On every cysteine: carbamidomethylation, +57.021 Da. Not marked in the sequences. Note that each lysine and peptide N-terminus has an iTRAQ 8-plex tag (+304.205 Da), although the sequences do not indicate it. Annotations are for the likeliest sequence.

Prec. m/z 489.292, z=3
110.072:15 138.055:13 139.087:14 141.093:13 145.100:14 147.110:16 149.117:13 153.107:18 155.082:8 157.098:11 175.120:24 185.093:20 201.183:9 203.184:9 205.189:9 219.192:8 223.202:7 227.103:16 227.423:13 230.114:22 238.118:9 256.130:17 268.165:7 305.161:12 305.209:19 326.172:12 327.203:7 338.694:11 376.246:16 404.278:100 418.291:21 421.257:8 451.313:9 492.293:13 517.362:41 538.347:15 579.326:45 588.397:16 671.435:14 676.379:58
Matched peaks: 175.120: y1 +R, 421.257: y3 +VF, 492.293: y4 +A, 579.326: y5 +S, 676.379: y6 +P, 338.694: y6^2, 404.278: b1 +V, 517.362: b2 +L, 588.397: b3 +A, 305.161: y2-NH3, 671.435: b4-H2O, 157.098: internal-PS-CO, 185.093: internal-PS, 238.118: internal-PSA-H2O, 256.130: internal-PSA
Top candidate: VLATTPSAVFR
Confidence in the match: very strong
PTMs: only the fixed ones
Calculated monoisotopic mass: 1464.8607 Da
Bond coverage: 8 of 10
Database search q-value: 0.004
Protein match: Aladin (AAAS, A0A8C2XWG9)
Position in protein: 310-320
Precursor neutral mass: 1464.854 Da

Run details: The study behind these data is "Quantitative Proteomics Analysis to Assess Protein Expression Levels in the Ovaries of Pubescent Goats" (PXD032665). The sample was prepared from Capra hircus. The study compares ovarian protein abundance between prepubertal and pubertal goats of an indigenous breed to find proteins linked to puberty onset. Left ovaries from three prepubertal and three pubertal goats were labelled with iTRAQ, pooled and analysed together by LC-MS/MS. Conditions of this sample: strain: Anhui white goat; material: ovary; itraq mix: prepubertal and pubertal ovaries. Digest: trypsin. Instrument | Q Exactive HF.